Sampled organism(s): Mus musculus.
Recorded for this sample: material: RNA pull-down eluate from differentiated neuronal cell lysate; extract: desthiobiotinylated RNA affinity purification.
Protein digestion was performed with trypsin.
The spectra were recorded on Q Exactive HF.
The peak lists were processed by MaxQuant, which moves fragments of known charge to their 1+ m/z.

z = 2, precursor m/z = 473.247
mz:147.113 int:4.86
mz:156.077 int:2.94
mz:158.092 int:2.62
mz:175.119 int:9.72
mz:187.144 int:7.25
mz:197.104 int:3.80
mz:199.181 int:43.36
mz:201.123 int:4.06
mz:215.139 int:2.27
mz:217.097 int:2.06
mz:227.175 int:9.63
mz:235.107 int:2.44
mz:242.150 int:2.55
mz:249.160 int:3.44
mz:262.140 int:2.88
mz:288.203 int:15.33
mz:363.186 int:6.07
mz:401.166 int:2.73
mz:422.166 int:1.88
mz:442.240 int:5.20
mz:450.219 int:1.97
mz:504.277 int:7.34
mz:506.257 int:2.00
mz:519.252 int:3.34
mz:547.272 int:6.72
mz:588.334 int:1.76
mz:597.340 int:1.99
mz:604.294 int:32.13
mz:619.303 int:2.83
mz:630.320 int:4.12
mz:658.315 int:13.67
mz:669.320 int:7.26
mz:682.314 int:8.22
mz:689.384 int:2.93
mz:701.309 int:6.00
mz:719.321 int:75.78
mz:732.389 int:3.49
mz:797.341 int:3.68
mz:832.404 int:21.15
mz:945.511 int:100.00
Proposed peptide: LLDGPSTDK
Confidence: 99%
Modified residues: none | Chemical formula: C40H68N10O16 | Calculated monoisotopic mass: 944.4815 Da | Bonds covered: 8 of 8 | Protein: Transcription elongation factor A protein 1 (Tcea1, P10711) | Residues: 76-84 | Organism: Mus musculus | Neutral mass: 944.479 Da
What each peak is:
- 147.113: y(1)
- 262.140: y(2)
- 363.186: y(3)
- 450.219: y(4)
- 547.272: y(5)
- 604.294: y(6)
- 719.321: y(7)
- 832.404: y(8)
- 227.175: b(2)
- 217.097: y(4)-NH3^2+
- 701.309: y(7)-H2O
- 199.181: a(2)
- 401.166: internal PSTD